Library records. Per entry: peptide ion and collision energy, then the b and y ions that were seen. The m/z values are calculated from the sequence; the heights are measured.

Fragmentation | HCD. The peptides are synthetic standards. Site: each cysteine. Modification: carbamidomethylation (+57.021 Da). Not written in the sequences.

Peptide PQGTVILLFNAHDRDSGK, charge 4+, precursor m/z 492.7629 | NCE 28
147.113 | 4 = y1
204.134 | 2 = y2
226.119 | 6 = b2
283.140 | 4 = b3
291.166 | 5 = y3
382.848 | 4 = y10³⁺
384.188 | 8 = b4
407.694 | 3 = y7²⁺
420.542 | 10 = y11³⁺
443.212 | 6 = y8²⁺
458.237 | 9 = y12³⁺
483.256 | 42 = b5
495.932 | 2 = y13³⁺
500.234 | 22 = y9²⁺
562.294 | 5 = y5
573.768 | 100 = y10²⁺
596.340 | 43 = b6
630.310 | 97 = y11²⁺
677.321 | 3 = y6
686.852 | 65 = y12²⁺
709.424 | 14 = b7
743.394 | 5 = y13²⁺
814.380 | 3 = y7
885.417 | 2 = y8
999.460 | 2 = y9

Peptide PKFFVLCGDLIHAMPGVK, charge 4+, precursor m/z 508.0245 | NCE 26
147.113 | 5 = y1
226.155 | 4 = b2
246.181 | 1 = y2
310.184 | 5 = b5²⁺
366.726 | 2 = b6²⁺
370.200 | 8 = y7²⁺
373.223 | 1 = b3
400.255 | 13 = y4
426.742 | 3 = y8²⁺
433.218 | 14 = y12³⁺
446.741 | 1 = b7²⁺
470.913 | 12 = y13³⁺
476.588 | 1 = b12³⁺
483.284 | 5 = y9²⁺
500.267 | 1 = b13³⁺
520.292 | 2 = b4
531.296 | 3 = y5
532.765 | 2 = b9²⁺
540.797 | 4 = y10²⁺
569.308 | 45 = y11²⁺
602.333 | 10 = y6
619.360 | 15 = b5
644.679 | 4 = y17³⁺
649.323 | 100 = y12²⁺
705.865 | 29 = y13²⁺
732.444 | 6 = b6
739.392 | 15 = y7
755.399 | 1 = y14²⁺
815.418 | 1 = b14²⁺
852.476 | 4 = y8
892.455 | 3 = b16²⁺
965.560 | 2 = y9
1080.587 | 1 = y10
1137.609 | 2 = y11

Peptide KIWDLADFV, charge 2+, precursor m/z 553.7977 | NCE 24
118.086 | 31 = y1
242.186 | 3 = b2
265.155 | 31 = y2
364.211 | 2 = b6²⁺
380.182 | 4 = y3
421.724 | 7 = b7²⁺
428.266 | 9 = b3
451.219 | 3 = y4
495.258 | 3 = b8²⁺
543.293 | 5 = b4
564.303 | 2 = y5
656.377 | 14 = b5
679.330 | 2 = y6
727.414 | 19 = b6
842.441 | 100 = b7
865.409 | 3 = y7
989.509 | 64 = b8